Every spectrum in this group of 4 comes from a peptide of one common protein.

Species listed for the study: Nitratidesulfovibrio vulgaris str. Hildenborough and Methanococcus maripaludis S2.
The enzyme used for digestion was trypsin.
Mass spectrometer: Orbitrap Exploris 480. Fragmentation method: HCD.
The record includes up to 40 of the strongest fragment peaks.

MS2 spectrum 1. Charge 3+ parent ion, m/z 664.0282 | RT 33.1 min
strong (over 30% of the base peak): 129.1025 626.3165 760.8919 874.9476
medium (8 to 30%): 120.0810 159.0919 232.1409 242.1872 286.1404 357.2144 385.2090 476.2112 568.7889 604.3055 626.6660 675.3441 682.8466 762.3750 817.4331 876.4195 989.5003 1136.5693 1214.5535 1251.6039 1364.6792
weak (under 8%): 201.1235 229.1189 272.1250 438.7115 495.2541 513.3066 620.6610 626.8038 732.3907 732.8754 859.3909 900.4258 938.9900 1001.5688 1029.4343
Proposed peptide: IKDLGVIDFLNSAKEDGR
Match confidence: 0.99
Assignments: 120.0810 imm F; 201.1235 int(DL-CO); 229.1189 int(DL); 232.1409 y2; 242.1872 b2; 286.1404 int(DLG); 357.2144 b3; 385.2090 int(DLGV); 438.7115 y8^2+; 476.2112 y4; 495.2541 y9^2+; 568.7889 y10^2+; 604.3055 y5; 675.3441 y6; 682.8466 y12^2+; 760.8919 y14^2+; 762.3750 y7; 817.4331 y15^2+; 859.3909 y8-NH3; 874.9476 y16^2+; 876.4195 y8; 938.9900 y17^2+; 989.5003 y9; 1001.5688 b9; 1136.5693 y10; 1251.6039 y11; 1364.6792 y12

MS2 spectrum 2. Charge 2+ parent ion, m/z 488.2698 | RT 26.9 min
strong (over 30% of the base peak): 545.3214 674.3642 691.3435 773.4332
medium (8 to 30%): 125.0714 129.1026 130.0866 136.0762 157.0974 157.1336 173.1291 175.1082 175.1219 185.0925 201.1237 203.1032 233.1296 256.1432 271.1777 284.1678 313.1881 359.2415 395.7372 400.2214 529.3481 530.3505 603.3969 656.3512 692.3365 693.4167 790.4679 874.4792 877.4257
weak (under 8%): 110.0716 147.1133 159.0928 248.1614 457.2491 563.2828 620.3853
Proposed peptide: TTVEWALR
Match confidence: 0.99
Assignments: 159.0928 imm W; 173.1291 int(TV-CO); 175.1082 a2; 175.1219 y1; 185.0925 b2-H2O; 201.1237 int(TV); 203.1032 b2; 271.1777 y2-NH3; 359.2415 y3; 545.3214 y4; 656.3512 y5-H2O; 674.3642 y5; 773.4332 y6; 874.4792 y7

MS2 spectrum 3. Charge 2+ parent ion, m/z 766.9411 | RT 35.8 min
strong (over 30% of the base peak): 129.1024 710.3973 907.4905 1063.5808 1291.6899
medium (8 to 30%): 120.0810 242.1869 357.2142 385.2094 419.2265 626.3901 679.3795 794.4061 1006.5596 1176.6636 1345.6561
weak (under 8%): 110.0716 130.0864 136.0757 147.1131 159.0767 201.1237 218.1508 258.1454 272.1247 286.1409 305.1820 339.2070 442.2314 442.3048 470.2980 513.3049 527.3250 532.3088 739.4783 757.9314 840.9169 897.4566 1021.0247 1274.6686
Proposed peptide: IKDLGVIDFLNSAK
Match confidence: 0.99
Assignments: 120.0810 imm F; 129.1024 y1-H2O; 130.0864 y1-NH3; 147.1131 y1; 159.0767 int(SA); 201.1237 y2-NH3; 218.1508 y2; 242.1869 b2; 286.1409 int(DLG); 305.1820 y3; 339.2070 b3-H2O; 357.2142 b3; 385.2094 int(DLGV); 419.2265 y4; 442.3048 a4; 470.2980 b4; 527.3250 b5; 532.3088 y5; 626.3901 b6; 679.3795 y6; 710.3973 y13^2+; 739.4783 b7; 757.9314 p-H2O^2+; 794.4061 y7; 907.4905 y8; 1006.5596 y9; 1063.5808 y10; 1176.6636 y11; 1274.6686 y12-NH3; 1291.6899 y12

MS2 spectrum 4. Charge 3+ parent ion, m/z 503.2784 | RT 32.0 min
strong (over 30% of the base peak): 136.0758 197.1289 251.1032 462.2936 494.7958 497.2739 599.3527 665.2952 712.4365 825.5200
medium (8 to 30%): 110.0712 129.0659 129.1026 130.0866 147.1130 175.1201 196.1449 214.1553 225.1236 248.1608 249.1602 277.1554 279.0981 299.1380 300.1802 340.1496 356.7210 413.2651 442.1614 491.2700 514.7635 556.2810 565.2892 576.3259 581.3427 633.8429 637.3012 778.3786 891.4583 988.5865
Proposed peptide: QIDYYLLHTLTK
Match confidence: 0.99
Assignments: 110.0712 imm H; 129.1026 y1-H2O; 130.0866 y1-NH3; 136.0758 imm Y; 147.1130 y1; 214.1553 a2; 225.1236 b2-NH3; 248.1608 y2; 249.1602 int(YL-CO); 251.1032 int(DY-CO); 277.1554 int(YL); 279.0981 int(DY); 300.1802 y5^2+; 340.1496 b3-NH3; 356.7210 y6^2+; 413.2651 y7^2+; 442.1614 int(DYY); 462.2936 y4; 494.7958 y8^2+; 497.2739 p-H2O^3+; 514.7635 b8-H2O^2+; 565.2892 b9-H2O^2+; 576.3259 y9^2+; 581.3427 y5-H2O; 599.3527 y5; 633.8429 y10^2+; 665.2952 b5-H2O; 712.4365 y6; 778.3786 b6-H2O; 825.5200 y7; 891.4583 b7-H2O; 988.5865 y8

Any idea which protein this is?
4Fe-4S ferredoxin-type domain-containing protein (MMP0808, Q6LZ21, Methanococcus maripaludis).

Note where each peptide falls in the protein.
QIDYYLLHTLTK (110-121), IKDLGVIDFLNSAK (127-140), IKDLGVIDFLNSAKEDGR (127-144), TTVEWALR (230-237).

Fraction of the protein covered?
They account for 38 of the protein's 397 residues (10%).